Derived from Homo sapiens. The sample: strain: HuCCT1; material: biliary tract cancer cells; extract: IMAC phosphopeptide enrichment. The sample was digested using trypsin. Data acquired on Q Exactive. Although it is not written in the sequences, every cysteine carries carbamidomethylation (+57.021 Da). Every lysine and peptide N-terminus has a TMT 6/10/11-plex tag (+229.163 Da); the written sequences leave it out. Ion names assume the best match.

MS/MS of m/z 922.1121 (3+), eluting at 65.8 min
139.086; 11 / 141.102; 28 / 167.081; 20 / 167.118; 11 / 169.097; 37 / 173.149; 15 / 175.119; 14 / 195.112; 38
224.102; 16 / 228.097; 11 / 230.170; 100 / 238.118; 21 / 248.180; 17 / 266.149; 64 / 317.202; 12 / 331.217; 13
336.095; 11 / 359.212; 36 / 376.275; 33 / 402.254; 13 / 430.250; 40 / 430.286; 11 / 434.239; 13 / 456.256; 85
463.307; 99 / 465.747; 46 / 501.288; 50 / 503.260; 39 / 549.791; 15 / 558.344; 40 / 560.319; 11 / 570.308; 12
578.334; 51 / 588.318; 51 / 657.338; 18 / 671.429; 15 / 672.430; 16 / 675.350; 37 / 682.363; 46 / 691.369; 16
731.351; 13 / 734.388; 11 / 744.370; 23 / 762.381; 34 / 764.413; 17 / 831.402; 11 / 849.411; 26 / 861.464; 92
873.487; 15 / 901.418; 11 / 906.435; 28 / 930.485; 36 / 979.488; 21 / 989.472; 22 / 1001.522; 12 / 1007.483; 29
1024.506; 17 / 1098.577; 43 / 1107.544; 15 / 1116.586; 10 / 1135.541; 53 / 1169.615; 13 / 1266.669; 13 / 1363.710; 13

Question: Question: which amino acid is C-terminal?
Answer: Lysine, symbol K.

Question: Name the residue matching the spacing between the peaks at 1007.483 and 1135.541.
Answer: The spacing of 128.058 matches glutamine (Q), whose residue mass is 128.059.

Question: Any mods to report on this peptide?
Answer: Yes, the peptide bears phosphorylation on S18.

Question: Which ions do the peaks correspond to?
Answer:
mz,ion
141.10,PA-CO internal
167.12,PP-CO internal
169.10,PA internal
195.11,PP internal
230.17,tag ion
266.15,PAP internal
331.22,a(1)
336.10,PAS[+79.9663] internal
359.21,b(1)
376.28,y(1)
402.25,a(2)
430.25,b(2)
434.24,PAPPA internal
463.31,y(2)
465.75,y(6)-H3PO4++
501.29,b(3)
549.79,y(8)-H3PO4++
560.32,y(3)-H2O
570.31,b(4)-H2O
578.33,y(3)
588.32,b(4)
657.34,b(5)-H2O
675.35,b(5)
682.36,y(11)-H3PO4++
731.35,y(11)++
734.39,a(6)
744.37,b(6)-H2O
762.38,b(6)
764.41,y(4)
831.40,b(7)-H2O
849.41,b(7)
861.46,y(5)
906.44,b(8)
930.49,y(6)-H3PO4
979.49,a(9)
989.47,b(9)-H2O
1001.52,y(7)-H3PO4
1007.48,b(9)
1098.58,y(8)-H3PO4
1107.54,a(10)
1135.54,b(10)
1169.62,y(9)-H3PO4
1266.67,y(10)-H3PO4
1363.71,y(11)-H3PO4

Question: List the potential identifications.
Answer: EAASSSSGTQPAPPAPAS[+79.9663]PWDSK
Confidence: 99%